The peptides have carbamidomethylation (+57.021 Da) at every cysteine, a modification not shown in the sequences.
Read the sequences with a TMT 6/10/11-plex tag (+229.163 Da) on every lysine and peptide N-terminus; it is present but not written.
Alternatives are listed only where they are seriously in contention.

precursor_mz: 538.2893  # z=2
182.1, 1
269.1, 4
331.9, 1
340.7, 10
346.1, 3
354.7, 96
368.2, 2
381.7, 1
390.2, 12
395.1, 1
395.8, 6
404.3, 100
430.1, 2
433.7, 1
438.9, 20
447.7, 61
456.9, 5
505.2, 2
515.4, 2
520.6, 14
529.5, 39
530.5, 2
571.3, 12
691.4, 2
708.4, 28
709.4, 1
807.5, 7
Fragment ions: y1 +Y = 182.1, y2 +S = 269.1, y3 +V = 368.2, b3 +NLN = 571.3, b4 +H = 708.4, b4++ = 354.7, b5 +V = 807.5, b5++ = 404.3, b6++ +S = 447.7, b6-H2O++ = 438.9, p-H2O++ = 529.5, b4 isotope = 709.4
Top candidate: NLNHVSY
ID confidence: firm, 99%
Could also be: none
Mods: only the fixed ones
Molecular formula: C45[13C]4H75N12[15N]O14
Bonds covered: 4 of 6
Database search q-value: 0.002
From protein: Glutamate dehydrogenase 1, mitochondrial (Glud1, P10860)
Neutral mass: 1074.564 Da

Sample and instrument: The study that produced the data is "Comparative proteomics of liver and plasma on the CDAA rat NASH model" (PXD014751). The sample is from Rattus norvegicus. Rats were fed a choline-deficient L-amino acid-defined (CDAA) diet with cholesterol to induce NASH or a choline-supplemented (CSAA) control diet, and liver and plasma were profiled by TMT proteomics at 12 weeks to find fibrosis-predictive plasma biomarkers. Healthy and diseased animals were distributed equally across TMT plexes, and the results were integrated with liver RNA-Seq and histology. Experimental condition: strain: Han Wistar (RjHan:WI); time: 12 weeks on diet; diet: CDAA and CSAA animals mixed in one TMT plex. Proteins were proteolysed with trypsin. Which instrument and fragmentation? Orbitrap Fusion Lumos and CID. The fragment scans are low resolution (about ±0.5 m/z).